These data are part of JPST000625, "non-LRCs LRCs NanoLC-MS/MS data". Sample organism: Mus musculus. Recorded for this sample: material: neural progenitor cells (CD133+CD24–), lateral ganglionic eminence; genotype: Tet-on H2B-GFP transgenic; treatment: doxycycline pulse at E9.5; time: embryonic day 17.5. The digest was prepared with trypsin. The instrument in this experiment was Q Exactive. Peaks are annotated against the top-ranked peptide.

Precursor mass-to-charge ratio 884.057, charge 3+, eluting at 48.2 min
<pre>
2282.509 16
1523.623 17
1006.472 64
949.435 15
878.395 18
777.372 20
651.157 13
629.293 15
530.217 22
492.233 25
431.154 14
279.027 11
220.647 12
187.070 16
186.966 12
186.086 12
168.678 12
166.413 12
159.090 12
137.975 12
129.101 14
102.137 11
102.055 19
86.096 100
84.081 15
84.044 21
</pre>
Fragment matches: 492.233 -> y4; 777.372 -> y7 +GVE; 878.395 -> y8 +T; 949.435 -> y9 +A; 1006.472 -> y10 +G; 431.154 -> b3 +WED; 530.217 -> b4 +V; 629.293 -> b5 +V; 129.101 -> y1-H2O; 186.086 -> GQ internal; 187.070 -> GE internal; 84.044 -> Imm-E-H2O; 84.081 -> Imm-K-NH3; 86.096 -> Imm-L/I; 102.055 -> Imm-E; 159.090 -> Imm-W
Putative peptide: WEDVVEDGEGQEASLGATGVETEDK
Probability correct: 90%
Other possibilities: none
Modifications: none
Formula: C110H168N28O48
Calculated mass: 2649.1566 Da
Bonds covered: 8 of 24
Protein: Nestin (Nes, Q6P5H2)
Species: Mus musculus
Neutral mass: 2649.149 Da
Order not fixed by the main ion series: W1-D3, E6-L15, G19-E21, T22-K25